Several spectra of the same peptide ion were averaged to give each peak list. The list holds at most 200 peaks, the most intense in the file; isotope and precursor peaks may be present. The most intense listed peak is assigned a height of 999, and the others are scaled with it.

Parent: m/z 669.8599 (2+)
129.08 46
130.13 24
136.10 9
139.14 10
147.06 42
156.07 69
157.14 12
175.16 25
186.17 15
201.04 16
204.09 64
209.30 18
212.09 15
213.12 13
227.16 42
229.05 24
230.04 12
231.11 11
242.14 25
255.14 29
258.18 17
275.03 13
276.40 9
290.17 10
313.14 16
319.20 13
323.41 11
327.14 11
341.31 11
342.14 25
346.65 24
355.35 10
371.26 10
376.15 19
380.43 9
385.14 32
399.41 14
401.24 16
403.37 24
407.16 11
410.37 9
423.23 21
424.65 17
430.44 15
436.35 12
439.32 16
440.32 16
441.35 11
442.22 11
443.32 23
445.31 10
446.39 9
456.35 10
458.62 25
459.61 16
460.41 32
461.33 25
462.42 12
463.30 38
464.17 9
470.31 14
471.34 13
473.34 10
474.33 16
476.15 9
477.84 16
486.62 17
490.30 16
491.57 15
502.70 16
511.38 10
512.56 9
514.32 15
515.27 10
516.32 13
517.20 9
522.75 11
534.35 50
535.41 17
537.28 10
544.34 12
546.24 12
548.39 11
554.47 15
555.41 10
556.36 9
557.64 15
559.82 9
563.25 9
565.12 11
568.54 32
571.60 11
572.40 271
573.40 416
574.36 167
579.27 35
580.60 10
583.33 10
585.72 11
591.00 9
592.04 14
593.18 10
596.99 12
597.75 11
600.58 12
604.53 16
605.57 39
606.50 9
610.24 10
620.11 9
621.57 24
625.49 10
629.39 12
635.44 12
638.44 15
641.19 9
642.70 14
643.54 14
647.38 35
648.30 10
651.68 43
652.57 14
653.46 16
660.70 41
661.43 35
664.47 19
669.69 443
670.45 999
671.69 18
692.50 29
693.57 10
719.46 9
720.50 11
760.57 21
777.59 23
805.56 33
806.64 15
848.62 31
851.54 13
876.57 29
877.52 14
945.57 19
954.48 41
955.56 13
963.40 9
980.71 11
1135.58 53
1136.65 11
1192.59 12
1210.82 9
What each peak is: 147.06 = y1+ | 204.09 = y2+ | 258.18 = b2+ | 319.20 = y3+ | 327.14 = b3-H2O+ | 376.15 = y4+ | 463.30 = y5+ | 464.17 = y5+ isotope | 534.35 = y6+ | 535.41 = y6+ isotope | 579.27 = b5+ | 629.39 = y7-H2O+ | 647.38 = y7+ | 648.30 = y7+ isotope | 660.70 = precursor-H2O++ | 692.50 = b6+ | 693.57 = b6+ isotope | 805.56 = b7+ | 806.64 = b7+ isotope | 876.57 = b8+ | 877.52 = b8+ isotope | 945.57 = b9-H2O+ | 1135.58 = b11+ | 1136.65 = b11+ isotope | 1192.59 = b12+
Rank 1: RTSPHLLASGDGK (confidence 99%)
Molecular formula: C56H95N19O19 | Calculated monoisotopic mass: 1337.7052 Da | Bond coverage: 9 of 12 | Residues whose order the peaks leave open: R1-T2, S3-H5

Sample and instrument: The specimen is from Zea mays. Fragmentation: HCD. Expect fragment mass errors of up to 0.5 m/z.